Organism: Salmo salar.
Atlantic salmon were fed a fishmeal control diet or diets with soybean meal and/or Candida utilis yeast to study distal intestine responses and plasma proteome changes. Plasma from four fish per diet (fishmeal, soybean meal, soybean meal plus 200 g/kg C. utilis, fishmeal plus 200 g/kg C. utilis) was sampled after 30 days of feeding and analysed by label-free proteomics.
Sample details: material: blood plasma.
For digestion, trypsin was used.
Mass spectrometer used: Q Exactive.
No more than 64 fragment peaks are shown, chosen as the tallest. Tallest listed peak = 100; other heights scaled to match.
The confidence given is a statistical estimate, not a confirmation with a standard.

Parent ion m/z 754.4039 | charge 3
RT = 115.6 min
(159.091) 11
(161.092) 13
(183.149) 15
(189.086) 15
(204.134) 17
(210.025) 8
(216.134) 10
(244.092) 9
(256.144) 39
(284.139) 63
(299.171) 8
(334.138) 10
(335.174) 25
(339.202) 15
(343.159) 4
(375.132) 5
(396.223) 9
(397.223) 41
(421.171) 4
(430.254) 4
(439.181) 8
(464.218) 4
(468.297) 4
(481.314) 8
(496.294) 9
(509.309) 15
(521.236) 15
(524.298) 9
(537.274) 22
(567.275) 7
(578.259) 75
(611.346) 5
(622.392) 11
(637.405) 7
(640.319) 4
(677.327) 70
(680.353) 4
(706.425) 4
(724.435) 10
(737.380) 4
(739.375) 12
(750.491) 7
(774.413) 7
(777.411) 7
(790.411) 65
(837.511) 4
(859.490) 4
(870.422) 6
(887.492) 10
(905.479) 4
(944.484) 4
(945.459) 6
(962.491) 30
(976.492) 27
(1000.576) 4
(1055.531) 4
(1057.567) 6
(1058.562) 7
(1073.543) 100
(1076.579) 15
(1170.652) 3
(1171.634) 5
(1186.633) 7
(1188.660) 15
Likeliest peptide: TSYSKPIQGLLPWLVGGEMGK [0.99]
Mods: none; Monoisotopic mass: 2260.1926 Da; Precursor error: -1.2 ppm; Intensity explained: 80%; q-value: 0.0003; Protein's organism: Salmo salar; Stretches of unproven order: T1-S2, Y3-S4, P6-I7, G20-K21
Identified fragments:
immonium W 159.091
a2+ 161.092
b2+ 189.086
y2+ 204.134
int(SK) 216.134
int(GGE) 244.092
b5++ 284.139
int(IQG) 299.171
b3-H2O+ 334.138
y3+ 335.174
int(PIQ) 339.202
int(VGGE) 343.159
int(GGEM) 375.132
int(PIQG) 396.223
int(LPW) 397.223
b4-H2O+ 421.171
b4+ 439.181
y4+ 464.218
int(PWLV) 496.294
int(PIQGL) 509.309
y5+ 521.236
y10++ 537.274
b5+ 567.275
y6+ 578.259
int(PIQGLL) 622.392
y7+ 677.327
b7+ 777.411
y8+ 790.411
b8+ 905.479
b9-H2O+ 944.484
b9-NH3+ 945.459
b9+ 962.491
y9+ 976.492
y10-H2O+ 1055.531
b10-H2O+ 1057.567
b10-H2O+ 13C 1058.562
y10+ 1073.543
b11-H2O+ 1170.652
b11-NH3+ 1171.634
y11+ 1186.633
b11+ 1188.660